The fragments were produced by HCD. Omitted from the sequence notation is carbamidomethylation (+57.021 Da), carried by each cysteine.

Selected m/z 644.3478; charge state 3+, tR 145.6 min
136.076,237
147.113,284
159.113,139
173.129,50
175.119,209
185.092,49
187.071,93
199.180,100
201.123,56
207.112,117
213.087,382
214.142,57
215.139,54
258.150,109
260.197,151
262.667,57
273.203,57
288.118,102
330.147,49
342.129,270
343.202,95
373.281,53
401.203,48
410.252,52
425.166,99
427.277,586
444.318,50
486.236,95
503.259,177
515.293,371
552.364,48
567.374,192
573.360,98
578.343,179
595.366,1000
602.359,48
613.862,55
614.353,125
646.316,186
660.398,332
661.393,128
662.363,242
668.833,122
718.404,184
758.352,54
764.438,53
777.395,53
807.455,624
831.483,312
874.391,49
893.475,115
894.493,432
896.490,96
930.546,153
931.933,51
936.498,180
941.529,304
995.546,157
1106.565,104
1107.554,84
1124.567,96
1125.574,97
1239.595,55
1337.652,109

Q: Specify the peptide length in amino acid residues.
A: Peptide length = 17 residues.

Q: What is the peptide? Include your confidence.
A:
* [Carbamyl]-RVKPAPDETSFSEALLK (0.99)

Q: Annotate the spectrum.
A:
m/z 147.113: y1+
m/z 260.197: y2+
m/z 373.281: y3+
m/z 444.318: y4+
m/z 573.360: y5+
m/z 660.398: y6+
m/z 894.493: y8+
m/z 995.546: y9+
m/z 668.833: y12++
m/z 427.277: b3+
m/z 214.142: b3++
m/z 262.667: b4++
m/z 595.366: b5+
m/z 1124.567: b10+
m/z 410.252: b3-NH3+
m/z 578.343: b5-NH3+
m/z 1106.565: b10-H2O+
m/z 567.374: a5+
m/z 185.092: int. PD-CO
m/z 213.087: int. PD
m/z 288.118: int. SEA
m/z 342.129: int. PDE
m/z 401.203: int. SEAL
m/z 1125.574: b10+ isotope

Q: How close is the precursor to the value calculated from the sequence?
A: The calculated m/z is 644.3459, so the error is +2.9 ppm.

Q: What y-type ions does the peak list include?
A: y1, y2, y3, y4, y5, y6, y8, y9 and y12.

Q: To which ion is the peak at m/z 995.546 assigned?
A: It is y9+ at m/z 995.546: the last 9 residues (TSFSEALLK), charge 1+.